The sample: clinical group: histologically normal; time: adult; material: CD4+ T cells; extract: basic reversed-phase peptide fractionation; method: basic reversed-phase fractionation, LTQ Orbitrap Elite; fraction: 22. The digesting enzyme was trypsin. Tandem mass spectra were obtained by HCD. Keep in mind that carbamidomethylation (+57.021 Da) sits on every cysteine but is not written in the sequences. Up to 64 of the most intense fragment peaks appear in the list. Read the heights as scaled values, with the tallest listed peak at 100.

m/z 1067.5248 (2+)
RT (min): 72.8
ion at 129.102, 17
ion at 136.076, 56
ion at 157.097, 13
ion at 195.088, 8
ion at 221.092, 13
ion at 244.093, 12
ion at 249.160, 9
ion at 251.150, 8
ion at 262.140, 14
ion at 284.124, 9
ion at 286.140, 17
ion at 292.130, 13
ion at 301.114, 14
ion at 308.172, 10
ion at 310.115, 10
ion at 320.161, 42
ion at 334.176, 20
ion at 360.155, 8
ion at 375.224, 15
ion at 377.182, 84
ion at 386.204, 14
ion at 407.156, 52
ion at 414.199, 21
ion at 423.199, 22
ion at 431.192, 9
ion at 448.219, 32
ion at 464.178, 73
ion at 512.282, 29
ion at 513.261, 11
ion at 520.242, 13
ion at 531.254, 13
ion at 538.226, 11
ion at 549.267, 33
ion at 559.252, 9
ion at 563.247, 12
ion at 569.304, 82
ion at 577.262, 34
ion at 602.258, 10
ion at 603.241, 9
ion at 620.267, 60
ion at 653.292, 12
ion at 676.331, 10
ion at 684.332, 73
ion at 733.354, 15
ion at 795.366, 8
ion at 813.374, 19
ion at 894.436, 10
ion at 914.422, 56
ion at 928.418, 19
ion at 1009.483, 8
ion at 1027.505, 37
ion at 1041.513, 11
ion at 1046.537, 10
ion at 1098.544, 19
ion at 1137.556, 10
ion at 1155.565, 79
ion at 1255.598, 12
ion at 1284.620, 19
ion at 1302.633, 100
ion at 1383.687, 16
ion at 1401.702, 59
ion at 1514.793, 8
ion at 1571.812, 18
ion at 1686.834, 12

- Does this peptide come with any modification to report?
  Yes, it bears carbamylation on the N-terminus.

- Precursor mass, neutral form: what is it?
  The value is 2133.035 Da, the product of (m/z − 1.00728) and 2.

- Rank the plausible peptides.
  {"[Carbamyl]-LYGADGLVFGALTEDGHIDK": 0.99}

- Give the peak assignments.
  262.14: y2, 375.22: y3, 512.28: y4, 569.30: y5, 684.33: y6, 813.37: y7, 914.42: y8, 1027.51: y9, 1098.54: y10, 1155.57: y11, 1302.63: y12, 1401.70: y13, 1514.79: y14, 1571.81: y15, 1686.83: y16, 157.10: b1, 320.16: b2, 377.18: b3, 448.22: b4, 563.25: b5, 620.27: b6, 733.35: b7, 795.37: y7-H2O, 1137.56: y11-H2O, 1284.62: y12-H2O, 1383.69: y13-H2O, 602.26: b6-H2O, 129.10: a1, 195.09: int. GH, 221.09: int. YG, 244.09: int. GAD, 251.15: int. HI, 286.14: int. DGL, 292.13: int. YGA, 301.11: int. GADG, 308.17: int. GHI, 310.12: int. DGH, 407.16: int. YGAD, 423.20: int. DGHI, 136.08: imm(Y)

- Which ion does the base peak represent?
  m/z 1302.633, ion y12, the last 12 residues (FGALTEDGHIDK), charge 1+.

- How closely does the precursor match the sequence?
  Using the theoretical m/z of 1067.5262, one obtains an error of -1.3 ppm.